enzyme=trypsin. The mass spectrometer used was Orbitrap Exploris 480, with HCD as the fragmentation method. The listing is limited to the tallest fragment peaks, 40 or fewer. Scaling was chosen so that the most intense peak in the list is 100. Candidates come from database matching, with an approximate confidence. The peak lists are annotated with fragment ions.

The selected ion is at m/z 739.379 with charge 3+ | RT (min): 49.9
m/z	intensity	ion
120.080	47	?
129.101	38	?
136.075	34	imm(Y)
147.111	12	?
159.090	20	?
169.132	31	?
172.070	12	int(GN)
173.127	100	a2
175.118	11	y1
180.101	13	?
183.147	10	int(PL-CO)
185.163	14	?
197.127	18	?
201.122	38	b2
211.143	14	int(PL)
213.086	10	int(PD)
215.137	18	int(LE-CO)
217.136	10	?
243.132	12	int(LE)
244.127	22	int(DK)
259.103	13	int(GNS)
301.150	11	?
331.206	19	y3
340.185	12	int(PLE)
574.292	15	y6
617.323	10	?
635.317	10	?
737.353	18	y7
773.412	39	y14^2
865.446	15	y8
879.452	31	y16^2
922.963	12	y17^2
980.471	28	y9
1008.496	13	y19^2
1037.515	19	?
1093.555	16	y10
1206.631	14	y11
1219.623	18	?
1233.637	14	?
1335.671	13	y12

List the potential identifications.
SLGNSPDPLELIDKYGADGVR
ID confidence: almost certain, 99%
Other candidates: none

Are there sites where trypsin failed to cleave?
Yes: after K14 (1 in all).